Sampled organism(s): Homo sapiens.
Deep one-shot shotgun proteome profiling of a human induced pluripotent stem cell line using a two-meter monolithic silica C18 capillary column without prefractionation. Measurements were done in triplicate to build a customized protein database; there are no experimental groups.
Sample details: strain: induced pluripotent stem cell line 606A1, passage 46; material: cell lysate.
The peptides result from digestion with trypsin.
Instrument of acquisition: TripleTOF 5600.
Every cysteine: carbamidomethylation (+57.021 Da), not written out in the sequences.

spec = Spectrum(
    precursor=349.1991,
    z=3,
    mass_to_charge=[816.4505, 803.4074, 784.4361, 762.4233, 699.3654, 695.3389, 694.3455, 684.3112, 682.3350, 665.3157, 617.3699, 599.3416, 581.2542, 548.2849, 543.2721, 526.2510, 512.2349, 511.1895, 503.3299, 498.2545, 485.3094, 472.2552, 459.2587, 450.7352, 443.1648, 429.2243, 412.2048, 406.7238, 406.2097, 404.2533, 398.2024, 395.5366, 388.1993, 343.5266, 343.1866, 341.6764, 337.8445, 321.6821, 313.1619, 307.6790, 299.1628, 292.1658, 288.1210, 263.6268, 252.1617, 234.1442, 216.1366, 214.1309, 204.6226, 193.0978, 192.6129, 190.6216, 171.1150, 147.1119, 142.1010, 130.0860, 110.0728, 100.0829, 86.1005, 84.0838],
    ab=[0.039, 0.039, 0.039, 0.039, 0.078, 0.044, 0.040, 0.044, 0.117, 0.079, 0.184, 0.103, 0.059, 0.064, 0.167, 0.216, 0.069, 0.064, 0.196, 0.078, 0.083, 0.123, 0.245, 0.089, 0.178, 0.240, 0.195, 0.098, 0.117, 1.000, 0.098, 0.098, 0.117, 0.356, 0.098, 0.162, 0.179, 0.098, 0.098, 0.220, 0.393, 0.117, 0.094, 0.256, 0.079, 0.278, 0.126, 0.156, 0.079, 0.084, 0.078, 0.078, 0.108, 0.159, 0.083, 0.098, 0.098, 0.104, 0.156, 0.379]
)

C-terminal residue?
Lysine, i.e. K.

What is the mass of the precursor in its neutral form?
Taking the proton mass 1.00728 off the m/z and then multiplying by 3 gives 1044.575 Da.

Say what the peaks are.
* 147.11 = y1 +K
* 234.14 = y2 +S
* 404.25 = y4 +GL
* 252.16 = y5 2+ +V
* 617.37 = y6 +N
* 292.17 = b2 +KY
* 429.22 = b3 +H
* 543.27 = b4 +N
* 699.37 = b6 +VG
* 406.72 = b7 2+ +L
* 130.09 = y1-NH3
* 216.14 = y2-H2O
* 485.31 = y5-H2O
* 599.34 = y6-H2O
* 450.74 = y8-NH3 2+
* 412.20 = b3-NH3
* 526.25 = b4-NH3
* 263.63 = b4-NH3 2+
* 313.16 = b5-NH3 2+
* 682.34 = b6-NH3
* 343.53 = prec-NH3 3+
* 110.07 = imm. H

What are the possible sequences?
KYHNVGLSK (confident)

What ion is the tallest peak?
What appears at m/z 404.2533 is y4, namely the last 4 residues (GLSK), charge 1+.

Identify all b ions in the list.
b2, b3, b4, b6 and b7.